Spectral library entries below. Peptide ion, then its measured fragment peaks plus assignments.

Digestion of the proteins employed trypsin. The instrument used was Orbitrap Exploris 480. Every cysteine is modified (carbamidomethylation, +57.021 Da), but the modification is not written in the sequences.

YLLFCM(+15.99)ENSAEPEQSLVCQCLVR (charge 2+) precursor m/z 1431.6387
133.0427	23	C(cam) immonium
136.0753	50	Y immonium
175.1184	210	y1
249.1588	90	a2
274.1866	57	y2
277.0908	29	?
277.1538	226	b2
308.0714	41	CM(+15.99) internal
308.1064	34	FC internal
387.2701	53	y3
390.2376	117	b3
391.1286	32	M(+15.99)EN internal
421.1909	33	LFC internal
437.1144	65	CM(+15.99)E internal
455.1406	27	FCM(+15.99) internal
509.3105	24	a4
537.3071	23	b4
547.3005	105	y4
551.1564	55	CM(+15.99)EN internal
584.1691	41	?
638.1894	22	?
675.3584	89	y5
678.2305	18	?
697.2825	29	?
698.2153	36	?
780.3745	23	b6-CH4SO
785.2490	23	?
811.3035	31	?
818.3697	24	y6-NH3
821.2447	35	?
835.3890	448	y6
838.2643	42	?
844.3738	29	b6
934.4592	202	y7
968.3129	26	?
973.4135	49	b7
985.3345	25	?
1047.5438	107	y8
1087.4547	34	b8
1098.4269	26	?
1134.5730	189	y9
1136.5652	29	?
1174.4840	30	b9
1227.5168	22	b10-H2O
1228.5082	24	b10-NH3
1245.5717	40	?
1262.6333	116	y10
1310.5686	22	b11-CH4SO
1357.5486	27	b11-NH3
1374.5736	48	b11
1391.6797	30	y11
1392.6638	20	?
1470.7158	30	y12-H2O
1471.7026	59	y12-NH3
1488.7263	999	y12
1599.7526	25	y13-H2O
1600.7482	27	y13-NH3
1617.7697	177	y13
1688.8136	102	y14
1689.7957	83	?
1690.7699	30	?
1775.8431	80	y15
1889.8807	56	y16
2018.9329	26	y17
Posterior probability: 90%

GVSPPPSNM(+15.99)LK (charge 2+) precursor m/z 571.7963
101.0711	36	?
102.0549	40	?
110.0712	56	?
115.0867	40	?
116.0708	46	?
120.0808	71	?
122.0813	33	?
125.0711	79	?
126.0550	74	?
127.0391	25	?
127.0866	51	?
129.1023	999	a2
130.0864	136	y1-NH3
147.1128	157	y1
157.0971	437	b2
159.0917	35	?
167.0816	35	SP-H2O internal
167.1182	31	PP-CO internal
171.1133	31	?
175.0904	36	?
181.0974	26	?
185.0921	170	SP internal
195.1126	52	PP internal
199.1082	24	?
226.1199	44	b3-H2O
226.1537	35	?
230.1513	32	?
235.1194	55	?
244.1292	67	b3
244.1655	106	?
256.1444	126	?
264.1332	38	?
275.2071	33	?
284.1395	238	?
353.1823	59	y6++
354.1683	58	?
369.7107	73	y7-CH4SO++
397.2227	25	?
401.7101	483	y7++
418.2376	80	y8-CH4SO++
450.2364	424	y8++
508.2995	29	?
544.3073	29	y5-CH4SO
551.3218	32	?
553.3135	45	?
554.2822	44	?
563.3204	34	?
581.3286	54	?
605.3326	28	?
614.3240	29	?
641.3635	96	y6-CH4SO
674.3412	33	?
692.3689	27	?
705.3601	301	y6
738.4150	213	y7-CH4SO
784.4094	31	y7-H2O
802.4124	583	y7
822.4730	30	?
824.9484	28	?
835.4628	90	y8-CH4SO
881.4805	25	?
899.4662	139	y8
922.4985	26	y9-CH4SO
986.5005	35	y9
Posterior probability: 99%

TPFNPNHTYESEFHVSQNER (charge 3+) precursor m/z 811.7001
102.0549	125	E immonium
110.0712	999	H immonium
120.0807	602	F immonium
127.0869	99	?
129.0664	96	?
129.1022	449	?
130.0867	80	?
136.0757	619	Y immonium
147.1124	149	?
155.0813	122	?
171.0764	148	?
171.1130	321	a2
175.1191	219	y1
183.1486	115	?
199.1073	280	b2
209.0921	79	?
213.0875	82	?
240.0984	165	?
244.1653	389	?
245.1275	88	PF internal
258.1080	99	?
285.1347	80	FH internal
328.1666	138	b3-H2O
346.1755	127	b3
357.2496	95	?
359.1714	182	PFN internal
435.2150	225	y7++
448.2044	97	?
460.2169	209	b4
508.7512	137	y8++
546.2630	78	y4
633.2954	728	y5
658.6281	95	?
696.9756	78	?
732.3626	666	y6
745.6611	78	?
778.0182	104	y19+++
778.3521	172	y19+++ M+1
803.3774	103	?
804.3638	82	y13-H2O++
806.0297	153	p-NH3+++
806.7037	98	?
828.4116	81	?
837.3773	100	?
869.4235	403	y7
873.3937	90	?
881.8977	151	y14++
886.4148	91	?
978.4321	84	y16-H2O++
978.9347	212	y16-NH3++
987.4424	359	y16++
987.9464	556	y16++ M+1
1014.5027	88	?
1016.4974	201	y8
1027.4656	121	?
1036.4525	107	?
1044.4612	86	y17++
1044.9625	129	y17++ M+1
1085.5082	86	?
1232.5750	146	y10
1524.6578	104	y12
1564.6721	79	b13
1565.6969	92	?
1626.7306	81	?
Posterior probability: 99%